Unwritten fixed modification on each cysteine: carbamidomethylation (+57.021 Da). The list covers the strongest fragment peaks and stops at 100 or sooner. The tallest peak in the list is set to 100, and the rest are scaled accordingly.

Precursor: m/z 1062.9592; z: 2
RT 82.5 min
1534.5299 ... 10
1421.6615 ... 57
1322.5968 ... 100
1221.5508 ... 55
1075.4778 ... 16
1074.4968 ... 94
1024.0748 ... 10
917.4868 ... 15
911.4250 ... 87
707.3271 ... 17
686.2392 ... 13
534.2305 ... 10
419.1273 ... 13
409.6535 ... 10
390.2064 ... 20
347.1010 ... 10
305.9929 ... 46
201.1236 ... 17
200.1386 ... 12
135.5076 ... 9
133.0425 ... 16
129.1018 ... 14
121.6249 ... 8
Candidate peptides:
#1 DLGCEEVTFYGFTTDNTR - highly likely, 90%
Molecular formula: C91H133N23O34S
Calculated monoisotopic mass: 2123.9106 Da
Intensity explained: 74%
Protein: Undecaprenyl pyrophosphate synthetase (uppS1, Q183J8)
Protein positions: 45-62
Stretches of unproven order: D1-E6, G11-F12, T13-D15, N16-R18
Fragment assignments: immonium C(cam) 133.0425 | a(2) 201.1236 | int. GCE 347.1010 | y(3) 390.2064 | b(6)-H2O 686.2392 | y(6) 707.3271 | y(8) 911.4250 | y(9) 1074.4968 | y(10) 1221.5508 | y(11) 1322.5968 | y(12) 1421.6615

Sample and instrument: Organism: Clostridioides difficile 630. Experimental condition: strain: 630; material: spores; extract: total spore proteins, urea 8 M. The protease used was trypsin. How were the spectra acquired? On Q Exactive HF, using HCD.